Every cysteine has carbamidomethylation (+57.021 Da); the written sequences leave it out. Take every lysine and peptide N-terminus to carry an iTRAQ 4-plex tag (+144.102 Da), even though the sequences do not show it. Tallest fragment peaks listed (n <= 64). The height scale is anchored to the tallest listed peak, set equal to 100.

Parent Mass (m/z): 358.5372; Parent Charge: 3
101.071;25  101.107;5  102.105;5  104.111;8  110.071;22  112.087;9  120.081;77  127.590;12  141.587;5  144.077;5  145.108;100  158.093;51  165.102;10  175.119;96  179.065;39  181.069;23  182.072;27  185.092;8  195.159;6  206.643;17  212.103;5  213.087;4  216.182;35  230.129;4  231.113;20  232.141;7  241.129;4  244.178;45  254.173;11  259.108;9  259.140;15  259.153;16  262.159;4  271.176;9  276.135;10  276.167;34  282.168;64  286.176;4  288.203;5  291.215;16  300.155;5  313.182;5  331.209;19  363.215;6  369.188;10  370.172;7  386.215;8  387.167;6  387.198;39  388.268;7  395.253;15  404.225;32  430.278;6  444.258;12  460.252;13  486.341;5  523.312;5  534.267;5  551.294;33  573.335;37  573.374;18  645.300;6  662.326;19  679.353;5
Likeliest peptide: HIQFQTR (99%)
Elemental formula: C45[13C]3H76N15[15N]O12
Calculated monoisotopic mass: 1072.5900 Da
Mass error: -0.2 ppm
Explained intensity: 57%
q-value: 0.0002
Protein: Flavin-containing monooxygenase (Gm4846, B2RWH8)
Protein's organism: Mus musculus
Measured neutral mass: 1072.590 Da
Order not fixed by the main ion series: none
Annotation: {"101.071": "Q immonium", "110.071": "H immonium", "112.087": "R-NH3 immonium", "120.081": "F immonium", "141.587": "b(1)++", "145.108": "tag ion", "158.093": "y(1)-NH3", "175.119": "y(1)", "254.173": "a(1)", "259.140": "y(2)-NH3", "262.159": "b(3)++", "276.135": "int. QF", "276.167": "y(2)", "282.168": "b(1)", "386.215": "y(3)-H2O", "387.198": "y(3)-NH3", "395.253": "b(2)", "404.225": "y(3)", "523.312": "b(3)", "534.267": "y(4)-NH3", "551.294": "y(4)", "662.326": "y(5)-NH3", "679.353": "y(5)"}

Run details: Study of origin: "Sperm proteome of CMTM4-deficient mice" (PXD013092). The sample was sourced from Mus musculus. Sample details: material: sperm; itraq mix: Cmtm4 knockout and wild type. Proteolysis was carried out with trypsin. Source instrument: Q Exactive.